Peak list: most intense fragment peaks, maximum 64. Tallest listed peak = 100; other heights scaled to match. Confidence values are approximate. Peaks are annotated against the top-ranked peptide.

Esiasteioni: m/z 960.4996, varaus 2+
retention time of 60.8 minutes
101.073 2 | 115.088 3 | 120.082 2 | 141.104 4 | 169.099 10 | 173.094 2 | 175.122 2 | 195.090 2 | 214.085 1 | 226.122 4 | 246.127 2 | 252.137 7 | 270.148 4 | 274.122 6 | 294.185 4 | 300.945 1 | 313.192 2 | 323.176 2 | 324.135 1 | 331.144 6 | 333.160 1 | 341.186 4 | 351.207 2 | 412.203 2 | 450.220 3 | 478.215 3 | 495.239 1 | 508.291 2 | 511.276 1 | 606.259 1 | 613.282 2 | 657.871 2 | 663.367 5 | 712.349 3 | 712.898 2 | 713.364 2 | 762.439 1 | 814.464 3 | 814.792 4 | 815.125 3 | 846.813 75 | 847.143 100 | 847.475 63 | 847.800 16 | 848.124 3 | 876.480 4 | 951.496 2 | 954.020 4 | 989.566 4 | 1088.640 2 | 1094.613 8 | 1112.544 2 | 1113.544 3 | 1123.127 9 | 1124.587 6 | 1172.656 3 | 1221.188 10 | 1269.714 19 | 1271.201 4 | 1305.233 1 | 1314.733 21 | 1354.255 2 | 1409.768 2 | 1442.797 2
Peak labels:
mz,ion
175.122,y1 +R
663.367,y7
762.439,y8 +V
876.480,y9 +N
989.566,y10 +I
1088.640,y11 +V
1314.733,y13 +PE
657.871,y13 2+
1442.797,y14 +Q
274.122,b2 +SW
331.144,b3 +G
478.215,b4 +F
712.898,y14-H2O 2+
246.127,a2
450.220,a4
951.496,precursor-H2O 2+
101.073,imm Q
120.082,imm F
Rank 1: SWGFQPEVINVGGGFGIR
Confidence: highly likely
Not ruled out: none in contention
Precursor error: +8.2 ppm; Explained intensity: 14%; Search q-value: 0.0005; Measured neutral mass: 1918.985 Da; Stretches of unproven order: S1-W2, P6-E7, G12-I17

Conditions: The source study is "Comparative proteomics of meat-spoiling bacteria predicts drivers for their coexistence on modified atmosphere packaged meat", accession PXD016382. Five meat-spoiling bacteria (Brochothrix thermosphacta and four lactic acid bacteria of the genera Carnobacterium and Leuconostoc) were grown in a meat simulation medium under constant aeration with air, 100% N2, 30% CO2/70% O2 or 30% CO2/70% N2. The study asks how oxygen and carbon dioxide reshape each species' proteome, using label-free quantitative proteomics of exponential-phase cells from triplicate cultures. Enzymatic digestion was performed using trypsin. Spectra were recorded on Q Exactive HF-X using HCD fragmentation.